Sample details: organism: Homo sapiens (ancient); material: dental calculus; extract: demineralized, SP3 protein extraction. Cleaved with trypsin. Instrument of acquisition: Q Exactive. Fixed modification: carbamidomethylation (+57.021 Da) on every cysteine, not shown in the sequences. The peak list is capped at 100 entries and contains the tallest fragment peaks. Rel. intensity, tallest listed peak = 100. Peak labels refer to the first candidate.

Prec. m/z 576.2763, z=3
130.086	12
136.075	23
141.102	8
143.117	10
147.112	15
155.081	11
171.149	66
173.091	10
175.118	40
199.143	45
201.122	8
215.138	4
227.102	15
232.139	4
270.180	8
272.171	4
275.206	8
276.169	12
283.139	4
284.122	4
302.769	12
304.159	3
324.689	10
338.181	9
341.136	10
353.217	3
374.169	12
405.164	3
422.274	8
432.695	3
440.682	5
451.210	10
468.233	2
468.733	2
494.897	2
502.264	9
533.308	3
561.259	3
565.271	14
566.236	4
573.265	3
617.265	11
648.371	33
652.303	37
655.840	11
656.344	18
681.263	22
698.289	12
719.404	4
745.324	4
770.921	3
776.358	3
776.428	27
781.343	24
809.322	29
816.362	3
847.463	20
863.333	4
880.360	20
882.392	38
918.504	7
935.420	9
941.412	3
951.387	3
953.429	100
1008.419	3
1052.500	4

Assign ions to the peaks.
147.112 (y1), 275.206 (y2), 422.274 (y3), 648.371 (y5), 324.689 (y5 2+), 719.404 (y6), 776.428 (y7), 847.463 (y8), 918.504 (y9), 451.210 (b3), 566.236 (b4), 681.263 (b5), 341.136 (b5 2+), 809.322 (b6), 405.164 (b6 2+), 880.360 (b7), 440.682 (b7 2+), 951.387 (b8), 1008.419 (b9), 130.086 (y1-NH3), 533.308 (y4-H2O), 617.265 (b5-CH4SO), 745.324 (b6-CH4SO), 816.362 (b7-CH4SO), 863.333 (b7-NH3), 374.169 (int PEF), 502.264 (int PEFK)

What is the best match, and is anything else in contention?
RFM(ox)DDQAAGAPEFKK 90%

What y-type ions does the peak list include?
y1, y2, y3, y5, y6, y7, y8 and y9.

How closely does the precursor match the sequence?
With a calculated m/z of 576.2788, the error comes to -4.3 ppm.